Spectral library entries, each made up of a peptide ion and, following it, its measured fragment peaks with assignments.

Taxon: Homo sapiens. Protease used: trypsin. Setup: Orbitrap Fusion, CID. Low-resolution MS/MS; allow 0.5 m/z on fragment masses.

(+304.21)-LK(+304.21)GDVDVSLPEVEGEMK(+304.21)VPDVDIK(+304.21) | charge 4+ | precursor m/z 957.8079
> ion at 1147.49, 999 <y15^2>
> ion at 947.20, 898 <b18^3>
> ion at 990.70, 771 <y6>
> ion at 759.67, 633
> ion at 1224.61, 588
> ion at 768.69, 559 <b9^2>
> ion at 619.06, 559 <b6^2>
> ion at 914.17, 544 <b17^3>
> ion at 1225.55, 532
> ion at 511.94, 312 <b4^2>
> ion at 712.04, 303 <b8^2>
> ion at 991.69, 284 <y6+i>
> ion at 1148.16, 282
> ion at 920.32, 254 <y11^2>
> ion at 1297.05, 245 <y18^2>
> ion at 1089.85, 231 <y7>
> ion at 703.08, 218
> ion at 1088.88, 197 <b15^2>
> ion at 668.62, 188 <b7^2>
> ion at 1404.09, 185 <y20^2>
> ion at 1017.91, 180 <b20^3>
> ion at 778.60, 175 <y4>
> ion at 931.40, 154 <b12^2>
> ion at 564.47, 141 <y2>
> ion at 1247.95, 134
> ion at 1226.30, 130
> ion at 1148.77, 127
> ion at 1536.07, 112 <b9>
> ion at 1420.18, 107 <b18^2>
> ion at 1303.72, 107
> ion at 1297.77, 106
> ion at 827.25, 105 <y9^2>
> ion at 881.73, 104 <b11^2>
> ion at 760.65, 104
> ion at 1404.81, 100 <b8-18>
> ion at 765.19, 96 <y15^3>
> ion at 712.90, 94
> ion at 451.45, 89 <y1>
> ion at 996.17, 89
> ion at 652.57, 86
> ion at 1200.52, 86
> ion at 1342.59, 85
> ion at 1247.07, 84
> ion at 1304.83, 84
> ion at 761.83, 79
> ion at 1146.46, 78
> ion at 679.39, 76 <y3>
> ion at 937.71, 76
> ion at 1370.81, 73
> ion at 1536.96, 70 <b9+i>
> ion at 769.55, 67
> ion at 1137.99, 66
> ion at 1034.19, 64 <y13^2>
> ion at 1153.91, 64
> ion at 936.45, 63 <y20^3>
> ion at 1090.73, 62 <y7+i>
> ion at 995.52, 58 <b13^2>
> ion at 1154.85, 58
> ion at 933.57, 58
> ion at 1074.85, 56
> ion at 1518.03, 56 <b9-18>
> ion at 1138.73, 56
> ion at 1204.34, 54
> ion at 1099.68, 53
ID confidence: 0.99

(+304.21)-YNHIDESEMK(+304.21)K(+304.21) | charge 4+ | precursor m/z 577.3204
> ion at 738.16, 999 <y7^2>
> ion at 360.29, 428 <b3^2>
> ion at 693.54, 317
> ion at 739.15, 210
> ion at 474.34, 205 <b5^2>
> ion at 416.88, 205 <b4^2>
> ion at 680.52, 201 <y6^2>
> ion at 786.18, 185
> ion at 568.93, 182
> ion at 794.64, 179 <y8^2>
> ion at 507.92, 174 <y3^2>
> ion at 615.96, 174 <y5^2>
> ion at 788.23, 172
> ion at 717.67, 162
> ion at 538.92, 151 <b6^2>
> ion at 442.42, 147 <y2^2>
> ion at 718.45, 144
> ion at 712.22, 135 <b9^2>
> ion at 345.25, 134
> ion at 346.28, 131
> ion at 716.73, 127
> ion at 451.35, 122 <y1>
> ion at 719.39, 121
> ion at 582.35, 117 <b2 or b7^2>
> ion at 787.25, 116
> ion at 571.41, 110
> ion at 572.46, 94
> ion at 619.31, 94
> ion at 563.46, 92
> ion at 681.38, 83
> ion at 779.54, 75
> ion at 560.21, 75
> ion at 713.15, 72
> ion at 789.12, 72
> ion at 646.97, 71 <b8^2>
> ion at 640.38, 71
> ion at 565.95, 70
> ion at 616.75, 70
> ion at 559.47, 62
> ion at 635.94, 62
> ion at 638.07, 62
> ion at 720.35, 60
> ion at 590.52, 59
> ion at 728.98, 58
> ion at 529.98, 58
> ion at 671.61, 55
> ion at 452.32, 53
> ion at 564.76, 51
> ion at 778.46, 51
> ion at 545.12, 50
> ion at 568.29, 49
> ion at 620.05, 49
> ion at 999.58, 48
> ion at 402.99, 48
> ion at 562.53, 47
> ion at 715.91, 46
> ion at 628.03, 46
> ion at 550.54, 45
> ion at 583.37, 44
> ion at 722.11, 44
> ion at 408.42, 42
> ion at 555.70, 41
> ion at 539.83, 40
> ion at 549.27, 39
ID confidence: 0.99

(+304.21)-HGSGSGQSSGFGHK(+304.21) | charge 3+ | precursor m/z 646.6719
> ion at 892.17, 999
> ion at 891.17, 510
> ion at 640.78, 488 <p-18^3>
> ion at 451.24, 354 <y1>
> ion at 635.24, 333
> ion at 890.21, 283
> ion at 564.90, 245 <b10-18^2>
> ion at 749.26, 244 <y13^2>
> ion at 637.55, 240
> ion at 744.52, 234 <b13^2>
> ion at 629.11, 211
> ion at 588.50, 197 <y2>
> ion at 730.58, 172 <b5>
> ion at 628.24, 156
> ion at 573.73, 148 <b10^2>
> ion at 893.03, 148
> ion at 634.47, 143
> ion at 458.35, 128 <b7^2>
> ion at 633.34, 125
> ion at 294.76, 123 <y2^2>
> ion at 631.45, 122
> ion at 442.25, 121 <b1>
> ion at 615.40, 109 <a4>
> ion at 881.23, 108
> ion at 527.43, 102
> ion at 425.50, 96 <y5^2>
> ion at 624.36, 96
> ion at 915.46, 95 <b7>
> ion at 627.09, 94
> ion at 323.16, 94
> ion at 882.31, 90
> ion at 676.58, 89
> ion at 626.30, 86
> ion at 583.77, 85
> ion at 610.34, 83
> ion at 468.97, 81 <y6^2>
> ion at 883.21, 79
> ion at 855.16, 77
> ion at 604.67, 76
> ion at 599.20, 75
> ion at 617.10, 73
> ion at 792.55, 73 <y4>
> ion at 849.50, 70 <y5>
> ion at 623.72, 70
> ion at 492.82, 67
> ion at 745.43, 67
> ion at 753.40, 64
> ion at 452.17, 63 <y1+i>
> ion at 512.14, 63
> ion at 675.74, 62
> ion at 731.28, 59
> ion at 501.65, 58
> ion at 632.39, 58
> ion at 667.40, 58
> ion at 396.94, 57
> ion at 889.02, 56
> ion at 388.34, 56
> ion at 625.17, 54
> ion at 536.48, 53
> ion at 817.78, 53
> ion at 556.10, 53
> ion at 611.53, 52
> ion at 605.71, 51
> ion at 754.16, 50
ID confidence: 0.99